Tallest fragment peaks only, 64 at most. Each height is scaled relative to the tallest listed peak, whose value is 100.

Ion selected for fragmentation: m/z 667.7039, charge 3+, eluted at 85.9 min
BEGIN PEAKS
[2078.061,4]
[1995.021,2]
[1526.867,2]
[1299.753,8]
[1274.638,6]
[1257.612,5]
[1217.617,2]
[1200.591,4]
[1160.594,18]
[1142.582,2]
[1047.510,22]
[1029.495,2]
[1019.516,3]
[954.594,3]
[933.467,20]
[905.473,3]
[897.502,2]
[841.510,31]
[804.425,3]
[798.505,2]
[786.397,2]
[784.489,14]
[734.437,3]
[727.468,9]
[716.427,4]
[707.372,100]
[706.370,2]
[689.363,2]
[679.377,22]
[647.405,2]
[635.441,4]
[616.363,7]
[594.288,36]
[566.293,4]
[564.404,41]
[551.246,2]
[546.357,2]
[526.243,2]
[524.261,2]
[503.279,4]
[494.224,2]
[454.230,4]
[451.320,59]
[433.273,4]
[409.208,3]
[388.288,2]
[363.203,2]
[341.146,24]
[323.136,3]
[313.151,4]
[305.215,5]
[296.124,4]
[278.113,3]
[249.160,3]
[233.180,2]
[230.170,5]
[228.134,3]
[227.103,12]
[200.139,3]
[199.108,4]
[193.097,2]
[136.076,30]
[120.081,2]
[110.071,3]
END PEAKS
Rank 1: (tmtpro)-EC(cam)LPENLGGYIK(tmtpro) - near certain, 99%
Elemental formula: C77[13C]14H147N17[15N]4O26S | Monoisotopic mass: 2000.0898 Da | Precursor mass error: +0.0 ppm | Explained intensity: 85% | Cleavages seen: 10 of 11 | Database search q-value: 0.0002
Peak labels:
BEGIN PEAKS
[2078.061,4] [?]
[1995.021,2] [?]
[1526.867,2] [?]
[1299.753,8] [?]
[1274.638,6] [b9]
[1257.612,5] [b9-17]
[1217.617,2] [b8]
[1200.591,4] [b8-17]
[1160.594,18] [b7]
[1142.582,2] [b7-18]
[1047.510,22] [b6]
[1029.495,2] [b6-18]
[1019.516,3] [a6]
[954.594,3] [y6]
[933.467,20] [b5]
[905.473,3] [a5]
[897.502,2] [?]
[841.510,31] [y5]
[804.425,3] [b4]
[798.505,2] [?]
[786.397,2] [?]
[784.489,14] [y4]
[734.437,3] [?]
[727.468,9] [y3]
[716.427,4] [?]
[707.372,100] [b3]
[706.370,2] [?]
[689.363,2] [b3-18]
[679.377,22] [a3]
[647.405,2] [?]
[635.441,4] [?]
[616.363,7] [?]
[594.288,36] [b2]
[566.293,4] [a2]
[564.404,41] [y2]
[551.246,2] [?]
[546.357,2] [?]
[526.243,2] [?]
[524.261,2] [?]
[503.279,4] [?]
[494.224,2] [?]
[454.230,4] [internal-LPEN]
[451.320,59] [y1]
[433.273,4] [?]
[409.208,3] [?]
[388.288,2] [?]
[363.203,2] [?]
[341.146,24] [internal-PEN]
[323.136,3] [internal-PEN-18]
[313.151,4] [?]
[305.215,5] [tag ion]
[296.124,4] [?]
[278.113,3] [internal-GGY]
[249.160,3] [?]
[233.180,2] [?]
[230.170,5] [?]
[228.134,3] [internal-NL]
[227.103,12] [internal-PE]
[200.139,3] [internal-NL-28]
[199.108,4] [internal-PE-28]
[193.097,2] [?]
[136.076,30] [Imm-Y]
[120.081,2] [?]
[110.071,3] [?]
END PEAKS

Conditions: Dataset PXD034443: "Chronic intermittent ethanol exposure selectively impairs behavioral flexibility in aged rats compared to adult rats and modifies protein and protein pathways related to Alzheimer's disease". Source species: Rattus norvegicus. The sample: material: hippocampus; time: young adult (8 weeks old at start); tmt mix: ethanol gavage and water gavage rats; fraction: 1. Enzymatic digestion was performed using trypsin. Source instrument: Q Exactive HF.